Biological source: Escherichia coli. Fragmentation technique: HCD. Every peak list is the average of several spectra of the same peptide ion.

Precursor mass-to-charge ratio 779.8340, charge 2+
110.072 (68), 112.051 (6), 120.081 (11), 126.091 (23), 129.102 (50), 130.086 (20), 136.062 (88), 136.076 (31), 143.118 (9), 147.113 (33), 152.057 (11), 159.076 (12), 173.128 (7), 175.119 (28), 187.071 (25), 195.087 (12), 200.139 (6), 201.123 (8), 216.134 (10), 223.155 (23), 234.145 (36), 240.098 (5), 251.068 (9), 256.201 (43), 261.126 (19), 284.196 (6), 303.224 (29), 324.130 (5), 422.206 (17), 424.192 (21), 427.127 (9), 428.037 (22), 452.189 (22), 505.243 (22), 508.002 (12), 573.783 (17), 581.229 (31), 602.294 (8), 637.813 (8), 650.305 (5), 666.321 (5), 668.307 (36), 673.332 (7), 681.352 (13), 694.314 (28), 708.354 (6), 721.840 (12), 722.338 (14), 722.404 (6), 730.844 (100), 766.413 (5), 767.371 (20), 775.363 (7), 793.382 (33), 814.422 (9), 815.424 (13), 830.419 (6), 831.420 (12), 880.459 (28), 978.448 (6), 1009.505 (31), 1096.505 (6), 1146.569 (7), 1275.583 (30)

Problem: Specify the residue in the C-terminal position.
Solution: K, that is, lysine.

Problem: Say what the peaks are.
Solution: 147.113 y1, 234.145 y2, 422.206 y4, 978.448 y8, 187.071 b2, 452.189 b5, 581.229 b6, 694.314 b7, 793.382 b8, 129.102 y1-H2O, 130.086 y1-NH3, 216.134 y2-H2O, 505.243 y5-H3PO4, 668.307 y6-H3PO4, 767.371 y7-H3PO4, 880.459 y8-H3PO4, 1009.505 y9-H3PO4, 1146.569 y10-H3PO4, 573.783 y10-H3PO4 2+, 602.294 y11-H3PO4 2+, 637.813 y12-H3PO4 2+, 673.332 y13-H3PO4 2+, 240.098 b3-H2O, 1096.505 b11-H3PO4, 159.076 a2, 424.192 a5, 666.321 a7, 730.844 p-H3PO4 2+, 195.087 int. GH, 324.130 int. GHE, 110.072 imm(H), 136.076 imm(Y)

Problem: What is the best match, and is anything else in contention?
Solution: DAAGHELVYT[+79.9663]GMSK
Conf.: firm, 99%

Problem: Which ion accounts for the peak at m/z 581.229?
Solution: The identity of the m/z 581.229 peak is b6: the first 6 residues (DAAGHE), charge 1+.